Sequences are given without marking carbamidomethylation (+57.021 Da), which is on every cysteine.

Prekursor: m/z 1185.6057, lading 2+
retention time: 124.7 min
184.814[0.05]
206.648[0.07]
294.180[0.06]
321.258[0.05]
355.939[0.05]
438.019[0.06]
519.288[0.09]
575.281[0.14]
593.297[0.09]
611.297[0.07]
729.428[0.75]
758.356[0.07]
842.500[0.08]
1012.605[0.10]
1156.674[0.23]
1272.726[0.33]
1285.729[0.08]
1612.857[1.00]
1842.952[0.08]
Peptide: EPLSTTEPTEEGSGILPLGSVTR 0.90
PTMs: none; Chemical formula: C101H168N26O39; Monoisotopic mass: 2369.1962 Da; Mass error: +0.3 ppm; Intensity explained: 74%; Cleavages seen: 8 of 22; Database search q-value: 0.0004; From protein: Myosin phosphatase Rho-interacting protein (Mprip, Q5SWZ5); Position in protein: 1074-1096; Precursor neutral mass: 2369.197 Da
Labelled peaks:
184.814[0.05] ?
206.648[0.07] ?
294.180[0.06] ?
321.258[0.05] ?
355.939[0.05] ?
438.019[0.06] ?
519.288[0.09] y5
575.281[0.14] ?
593.297[0.09] ?
611.297[0.07] b6-H2O
729.428[0.75] y7
758.356[0.07] b7
842.500[0.08] y8
1012.605[0.10] y10
1156.674[0.23] y12
1272.726[0.33] ?
1285.729[0.08] y13
1612.857[1.00] y16
1842.952[0.08] y18

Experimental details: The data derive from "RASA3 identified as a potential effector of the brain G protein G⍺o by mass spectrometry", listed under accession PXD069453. The sample was obtained from Mus musculus. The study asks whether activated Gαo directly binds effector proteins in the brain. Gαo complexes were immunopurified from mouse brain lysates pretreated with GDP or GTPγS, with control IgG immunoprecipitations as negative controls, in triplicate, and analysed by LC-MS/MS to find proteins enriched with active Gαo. Digestion of the proteins employed trypsin. Acquisition details: instrument Q Exactive Plus, fragmentation HCD.